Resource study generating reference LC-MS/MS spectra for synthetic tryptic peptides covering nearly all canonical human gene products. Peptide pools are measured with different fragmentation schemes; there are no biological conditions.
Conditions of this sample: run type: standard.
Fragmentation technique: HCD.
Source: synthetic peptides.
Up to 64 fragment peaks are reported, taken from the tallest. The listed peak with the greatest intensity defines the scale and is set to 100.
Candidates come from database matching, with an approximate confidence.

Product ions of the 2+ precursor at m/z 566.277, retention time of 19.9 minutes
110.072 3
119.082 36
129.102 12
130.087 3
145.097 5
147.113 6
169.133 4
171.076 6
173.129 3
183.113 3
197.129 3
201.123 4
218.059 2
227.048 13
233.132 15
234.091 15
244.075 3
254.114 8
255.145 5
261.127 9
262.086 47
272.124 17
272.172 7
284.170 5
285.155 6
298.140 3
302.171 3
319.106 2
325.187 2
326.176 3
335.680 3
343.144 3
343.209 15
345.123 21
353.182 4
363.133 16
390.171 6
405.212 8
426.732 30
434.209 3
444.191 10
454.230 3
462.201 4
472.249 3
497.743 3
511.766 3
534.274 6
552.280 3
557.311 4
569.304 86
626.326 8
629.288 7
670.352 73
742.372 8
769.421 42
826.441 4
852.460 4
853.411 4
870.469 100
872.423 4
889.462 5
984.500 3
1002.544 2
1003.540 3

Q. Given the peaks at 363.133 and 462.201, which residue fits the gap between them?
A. The separation is 99.068, consistent with valine (V) at residue mass 99.068.

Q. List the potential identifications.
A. TC[Carbamidomethyl]TVTPEAPR - 99%

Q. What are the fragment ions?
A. 272.172: y2 +PR, 343.209: y3 +A, 472.249: y4 +E, 569.304: y5 +P, 285.155: y5++, 670.352: y6 +T, 335.680: y6++, 769.421: y7 +V, 870.469: y8 +T, 262.086: b2 +TC[Carbamidomethyl], 363.133: b3 +T, 462.201: b4 +V, 255.145: y2-NH3, 552.280: y5-NH3, 852.460: y8-H2O, 426.732: y8-H2O++, 244.075: b2-H2O, 345.123: b3-H2O, 444.191: b4-H2O, 234.091: a2, 434.209: a4, 173.129: internal TV-CO, 183.113: internal TV-H2O, 201.123: internal TV, 298.140: internal PEA, 302.171: internal TVT

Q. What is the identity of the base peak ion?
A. The ion observed at m/z 870.469 is y8. It represents the last 8 residues (TVTPEAPR), charge 1+.

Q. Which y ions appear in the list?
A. y2, y3, y4, y5, y6, y7 and y8.